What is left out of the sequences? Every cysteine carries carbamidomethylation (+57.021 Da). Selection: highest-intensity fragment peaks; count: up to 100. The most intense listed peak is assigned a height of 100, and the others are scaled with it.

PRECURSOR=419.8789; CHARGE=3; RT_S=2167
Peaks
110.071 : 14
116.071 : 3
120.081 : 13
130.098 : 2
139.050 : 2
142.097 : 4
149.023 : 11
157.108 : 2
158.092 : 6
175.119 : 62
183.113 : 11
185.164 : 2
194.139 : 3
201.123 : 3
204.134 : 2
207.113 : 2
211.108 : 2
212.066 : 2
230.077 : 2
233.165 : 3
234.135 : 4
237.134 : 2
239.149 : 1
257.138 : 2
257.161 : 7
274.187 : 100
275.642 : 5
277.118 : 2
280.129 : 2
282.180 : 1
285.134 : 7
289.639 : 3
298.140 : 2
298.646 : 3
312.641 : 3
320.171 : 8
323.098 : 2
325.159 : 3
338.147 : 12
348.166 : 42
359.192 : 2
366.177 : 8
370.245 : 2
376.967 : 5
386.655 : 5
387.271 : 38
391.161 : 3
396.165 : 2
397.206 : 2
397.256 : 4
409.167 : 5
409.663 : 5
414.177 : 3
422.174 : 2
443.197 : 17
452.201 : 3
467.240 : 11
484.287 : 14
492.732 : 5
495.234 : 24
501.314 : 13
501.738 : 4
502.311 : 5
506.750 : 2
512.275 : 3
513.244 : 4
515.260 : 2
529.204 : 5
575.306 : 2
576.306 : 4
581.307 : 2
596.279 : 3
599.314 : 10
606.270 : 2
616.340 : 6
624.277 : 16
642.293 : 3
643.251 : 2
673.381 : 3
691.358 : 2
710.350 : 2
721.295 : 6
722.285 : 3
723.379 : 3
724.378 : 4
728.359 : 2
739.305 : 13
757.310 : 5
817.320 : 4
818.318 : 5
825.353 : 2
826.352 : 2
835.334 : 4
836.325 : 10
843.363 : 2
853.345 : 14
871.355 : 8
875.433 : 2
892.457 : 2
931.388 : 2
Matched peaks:
y1 +R 175.119
y2 +V 274.187
y3 +L 387.271
y3^2 194.139
y4 +N 501.314
y5 +D 616.340
y7 +FE 892.457
y8^2 +H 515.260
b3 +Q(deam)VH 366.177
b4 +F 513.244
b5 +E 642.293
b6 +D 757.310
b7 +N 871.355
y1-18 157.108
y1-17 158.092
y2-17 257.161
y3-17 370.245
y4-17 484.287
y5-17 599.314
y6-17 728.359
y7-17 875.433
y8-17^2 506.750
b2-18 211.108
b3-18 348.166
b4-18 495.234
b5-18 624.277
b5-18^2 312.641
b6-18 739.305
b7-18 853.345
a2 201.123
a7 843.363
int DN 230.077
int VH 237.134
int HF-28 257.138
int FE 277.118
int HF 285.134
int HFE-18 396.165
int HFE 414.177
int HFED 529.204
Imm-H 110.071
Imm-F 120.081
Candidates, best first: {"Q(deam)VHFEDNLVR": 0.99}
PTMs: deamidation on Q1
Calculated monoisotopic mass: 1256.6150 Da
Intensity explained: 67%
Species: Homo sapiens
Precursor neutral mass: 1256.615 Da
Order taken from the database: Q1-V2

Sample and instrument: The sample was taken from Homo sapiens. Digestion protease: trypsin. The peptide ions were fragmented by HCD.